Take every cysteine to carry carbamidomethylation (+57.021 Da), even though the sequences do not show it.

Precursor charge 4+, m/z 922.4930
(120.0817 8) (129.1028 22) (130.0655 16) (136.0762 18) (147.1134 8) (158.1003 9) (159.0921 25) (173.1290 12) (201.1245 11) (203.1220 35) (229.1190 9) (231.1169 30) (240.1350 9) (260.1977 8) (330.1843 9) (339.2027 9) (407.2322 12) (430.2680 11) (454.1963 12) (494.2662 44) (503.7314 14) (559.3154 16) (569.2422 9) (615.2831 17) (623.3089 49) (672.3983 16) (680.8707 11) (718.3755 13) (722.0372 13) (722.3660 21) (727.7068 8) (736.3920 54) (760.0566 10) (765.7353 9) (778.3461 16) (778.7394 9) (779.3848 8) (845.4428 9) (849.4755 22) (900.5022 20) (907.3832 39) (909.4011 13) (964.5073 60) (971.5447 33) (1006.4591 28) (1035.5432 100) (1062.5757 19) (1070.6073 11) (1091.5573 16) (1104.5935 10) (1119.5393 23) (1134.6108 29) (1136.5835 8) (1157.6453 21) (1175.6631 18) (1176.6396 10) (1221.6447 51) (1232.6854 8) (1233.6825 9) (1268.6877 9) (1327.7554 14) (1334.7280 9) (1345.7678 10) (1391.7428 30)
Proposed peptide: MVVESAYEVIKLKGYTNWAIGLSVADLIESM[Oxidation]LK
Assignment confidence: 99%
PTMs: oxidation on M31 | Theoretical neutral mass: 3685.9351 Da | Explained intensity: 64% | Taxon: Homo sapiens | Order not shown by the fragments: M1-V2, E4-E8, V9-I20
Fragment ions:
y1-H2O 129.1028
Imm-Y 136.0762
y1 147.1134
Imm-W 159.0921
internal-LS-CO 173.1290
internal-LS 201.1245
a2 203.1220
internal-VE 229.1190
b2 231.1169
y2 260.1977
b3 330.1843
y3 407.2322
y4-CH4SO 430.2680
y4 494.2662
y5 623.3089
y6-CH4SO 672.3983
y6-H2O 718.3755
y6 736.3920
y7 849.4755
y8-CH4SO 900.5022
b8 909.4011
y8 964.5073
y9-CH4SO 971.5447
y9 1035.5432
y10-CH4SO 1070.6073
y10 1134.6108
y11-CH4SO 1157.6453
y11 1221.6447
y13-CH4SO 1327.7554
y12 1334.7280
y13 1391.7428

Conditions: Sample organism: Homo sapiens. Digestion of the proteins employed trypsin. Precursor fragmentation: HCD.